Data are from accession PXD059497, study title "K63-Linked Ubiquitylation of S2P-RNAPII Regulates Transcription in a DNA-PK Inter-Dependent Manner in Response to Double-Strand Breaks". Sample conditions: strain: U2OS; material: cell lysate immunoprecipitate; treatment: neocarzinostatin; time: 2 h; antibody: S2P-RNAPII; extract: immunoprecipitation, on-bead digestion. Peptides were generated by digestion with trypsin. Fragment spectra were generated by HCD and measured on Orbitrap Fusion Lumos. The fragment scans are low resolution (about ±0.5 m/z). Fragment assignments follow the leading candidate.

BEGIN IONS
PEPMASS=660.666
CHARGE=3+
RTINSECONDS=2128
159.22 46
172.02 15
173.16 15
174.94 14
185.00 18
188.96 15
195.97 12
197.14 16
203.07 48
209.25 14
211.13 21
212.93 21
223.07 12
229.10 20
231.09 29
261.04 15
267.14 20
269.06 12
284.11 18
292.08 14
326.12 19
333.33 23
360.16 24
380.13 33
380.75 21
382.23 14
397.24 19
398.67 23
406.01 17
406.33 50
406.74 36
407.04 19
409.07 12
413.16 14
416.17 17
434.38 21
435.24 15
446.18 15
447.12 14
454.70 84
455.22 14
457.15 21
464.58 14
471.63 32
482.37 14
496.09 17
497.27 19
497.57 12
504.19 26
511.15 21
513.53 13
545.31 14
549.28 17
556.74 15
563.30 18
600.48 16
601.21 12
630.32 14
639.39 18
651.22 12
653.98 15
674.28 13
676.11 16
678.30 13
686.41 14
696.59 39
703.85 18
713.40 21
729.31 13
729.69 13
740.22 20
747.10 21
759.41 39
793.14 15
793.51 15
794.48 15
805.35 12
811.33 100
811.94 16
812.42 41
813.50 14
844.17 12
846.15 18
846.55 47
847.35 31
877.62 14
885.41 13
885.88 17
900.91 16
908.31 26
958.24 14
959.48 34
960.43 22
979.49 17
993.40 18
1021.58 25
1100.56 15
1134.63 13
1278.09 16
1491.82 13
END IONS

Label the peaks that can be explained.
m/z 333.33: y2
m/z 434.38: y3
m/z 563.30: y4
m/z 759.41: y6
m/z 380.13: y6(2+)
m/z 846.55: y7
m/z 959.48: y8
m/z 844.17: y15(2+)
m/z 696.59: b6
m/z 811.33: b7
m/z 406.33: b7(2+)
m/z 908.31: b8
m/z 454.70: b8(2+)
m/z 1021.58: b9
m/z 1134.63: b10
m/z 545.31: y4-H2O
m/z 549.28: b5-H2O
m/z 678.30: b6-H2O
m/z 159.22: immonium W
m/z 960.43: y8+i

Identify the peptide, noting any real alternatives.
1. HRGSEEDPLLSPVETWK, probability 99%

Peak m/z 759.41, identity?
The signal at m/z 759.41 is annotated y6: the last 6 residues (PVETWK), charge 1+.

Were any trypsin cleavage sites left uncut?
1, C-terminal to R2.

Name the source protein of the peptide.
Rho GTPase-activating protein 5 (ARHGAP5, Q13017), residues 1192 to 1208.

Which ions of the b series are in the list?
b6, b7, b8, b9 and b10.